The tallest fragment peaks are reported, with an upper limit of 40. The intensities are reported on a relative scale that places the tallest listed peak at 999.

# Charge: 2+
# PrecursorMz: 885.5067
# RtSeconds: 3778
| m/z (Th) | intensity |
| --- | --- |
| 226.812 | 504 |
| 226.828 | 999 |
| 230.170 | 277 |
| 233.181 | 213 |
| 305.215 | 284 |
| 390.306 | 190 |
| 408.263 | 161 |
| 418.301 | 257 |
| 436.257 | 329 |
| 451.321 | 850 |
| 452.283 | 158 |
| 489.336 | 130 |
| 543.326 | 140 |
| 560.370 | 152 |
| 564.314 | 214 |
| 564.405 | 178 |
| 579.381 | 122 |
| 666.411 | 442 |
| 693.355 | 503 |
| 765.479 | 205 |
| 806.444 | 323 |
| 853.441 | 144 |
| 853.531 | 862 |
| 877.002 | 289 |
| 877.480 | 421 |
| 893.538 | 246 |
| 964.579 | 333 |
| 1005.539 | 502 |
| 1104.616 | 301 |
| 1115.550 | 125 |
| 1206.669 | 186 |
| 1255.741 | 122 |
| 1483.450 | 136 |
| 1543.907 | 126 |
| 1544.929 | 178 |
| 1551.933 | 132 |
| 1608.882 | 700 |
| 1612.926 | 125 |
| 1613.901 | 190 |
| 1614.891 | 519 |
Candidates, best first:
#1 (tmtpro)-MQELAQVSQK(tmtpro), probability 0.99
Calculated monoisotopic mass: 1769.0003 Da | Share of listed intensity explained: 45% | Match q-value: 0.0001
Assigned peaks: [(451.321, "y1"), (579.381, "y2"), (666.411, "y3"), (765.479, "y4"), (893.538, "y5"), (964.579, "y6"), (436.257, "b1"), (564.314, "b2"), (693.355, "b3"), (806.444, "b4"), (877.480, "b5"), (1005.539, "b6"), (1104.616, "b7"), (408.263, "a1"), (877.002, "precursor-NH3++"), (305.215, "cleaved tag")]

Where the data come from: The proteins were cleaved with trypsin. The mass spectrometer was Orbitrap Fusion Lumos.